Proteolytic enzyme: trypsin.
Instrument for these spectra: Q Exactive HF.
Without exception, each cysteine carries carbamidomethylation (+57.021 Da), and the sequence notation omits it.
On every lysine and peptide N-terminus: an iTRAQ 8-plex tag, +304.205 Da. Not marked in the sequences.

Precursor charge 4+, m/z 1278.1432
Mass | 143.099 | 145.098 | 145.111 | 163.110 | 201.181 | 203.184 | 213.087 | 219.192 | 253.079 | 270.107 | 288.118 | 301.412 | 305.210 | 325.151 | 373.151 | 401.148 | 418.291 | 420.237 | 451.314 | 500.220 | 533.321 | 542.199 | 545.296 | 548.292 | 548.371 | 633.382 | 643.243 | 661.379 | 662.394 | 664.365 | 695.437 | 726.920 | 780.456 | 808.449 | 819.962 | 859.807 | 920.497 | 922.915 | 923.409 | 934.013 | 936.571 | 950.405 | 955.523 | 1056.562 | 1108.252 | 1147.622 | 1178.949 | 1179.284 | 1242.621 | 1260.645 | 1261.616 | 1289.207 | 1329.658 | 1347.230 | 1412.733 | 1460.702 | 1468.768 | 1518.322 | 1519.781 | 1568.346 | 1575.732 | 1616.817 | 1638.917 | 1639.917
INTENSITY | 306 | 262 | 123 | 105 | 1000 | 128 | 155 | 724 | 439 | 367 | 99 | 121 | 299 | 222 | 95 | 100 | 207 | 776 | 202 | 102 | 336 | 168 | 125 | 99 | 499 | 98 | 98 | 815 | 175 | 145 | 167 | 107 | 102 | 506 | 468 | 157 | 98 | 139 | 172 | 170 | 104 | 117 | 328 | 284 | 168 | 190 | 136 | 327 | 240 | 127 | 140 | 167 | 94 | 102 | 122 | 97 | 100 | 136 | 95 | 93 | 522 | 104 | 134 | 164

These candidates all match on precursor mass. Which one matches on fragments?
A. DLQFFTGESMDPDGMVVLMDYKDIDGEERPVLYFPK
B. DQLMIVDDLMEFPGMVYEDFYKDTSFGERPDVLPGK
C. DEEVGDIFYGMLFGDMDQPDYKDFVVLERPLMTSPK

Selected: A, DLQFFTGESMDPDGMVVLMDYKDIDGEERPVLYFPK.

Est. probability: 0.99
Ions assigned:
213.087	internal-DP
270.107	internal-PDG
288.118	internal-TGE
305.210	whole tag
401.148	internal-PDGM
420.237	b1
451.314	y1
533.321	b2
548.371	y2
633.382	a3
661.379	b3
695.437	y3
726.920	y9++
780.456	a4
808.449	b4
819.962	y11++
859.807	y16+++
934.013	y13++
955.523	b5
1056.562	b6
1108.252	y23+++
1178.949	y25+++
1179.284	y25+++ 13C
1242.621	b8
1289.207	y16++
1329.658	b9
1460.702	b10
1468.768	y19++
1518.322	y20++
1575.732	b11
1638.917	y11
1639.917	y11 13C